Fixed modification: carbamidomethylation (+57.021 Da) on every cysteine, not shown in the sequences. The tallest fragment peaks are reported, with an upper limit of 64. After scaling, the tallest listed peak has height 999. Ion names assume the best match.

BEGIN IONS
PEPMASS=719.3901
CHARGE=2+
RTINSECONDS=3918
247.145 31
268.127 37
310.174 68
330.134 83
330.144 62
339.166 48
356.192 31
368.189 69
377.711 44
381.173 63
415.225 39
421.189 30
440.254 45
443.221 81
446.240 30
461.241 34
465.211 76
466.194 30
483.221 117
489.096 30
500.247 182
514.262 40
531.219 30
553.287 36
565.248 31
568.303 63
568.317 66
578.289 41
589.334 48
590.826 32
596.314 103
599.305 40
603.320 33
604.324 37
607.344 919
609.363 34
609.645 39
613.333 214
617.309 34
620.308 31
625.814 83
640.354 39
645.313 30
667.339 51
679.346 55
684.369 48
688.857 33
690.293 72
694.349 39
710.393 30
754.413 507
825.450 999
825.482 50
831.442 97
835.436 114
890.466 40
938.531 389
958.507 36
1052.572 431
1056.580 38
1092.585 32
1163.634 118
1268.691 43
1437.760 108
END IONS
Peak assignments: 310.174: y(2) | 330.144: SQN internal | 356.192: QNI internal | 368.189: b(4)-H2O | 377.711: y(6)^2 | 446.240: NIAF internal | 461.241: PTVY internal | 483.221: b(5)-NH3 | 500.247: b(5) | 589.334: y(5)-H2O | 590.826: y(10)^2 | 596.314: b(6)-NH3 | 607.344: y(5) | 613.333: b(6) | 625.814: y(11)-NH3^2 | 667.339: b(7)-NH3 | 684.369: b(7) | 710.393: prec-H2O^2 | 754.413: y(6) | 825.450: y(7) | 831.442: b(8) | 938.531: y(8) | 1052.572: y(9)
Best hit: GISQNIAFPTVYK (confident)
Modifications: none | Precursor error: -0.5 ppm | Explained intensity: 70% | Protein match: Cobalt-zinc-cadmium resistance protein CzcA (SAMN05444388_1253, A0A1M6Y2J2) | Specificity: one end was not made by the enzyme

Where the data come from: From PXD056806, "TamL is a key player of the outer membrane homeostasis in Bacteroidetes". Source species: Flavobacterium johnsoniae. The sample: medium: CYE medium. The protease here was trypsin. Instrument | timsTOF Pro.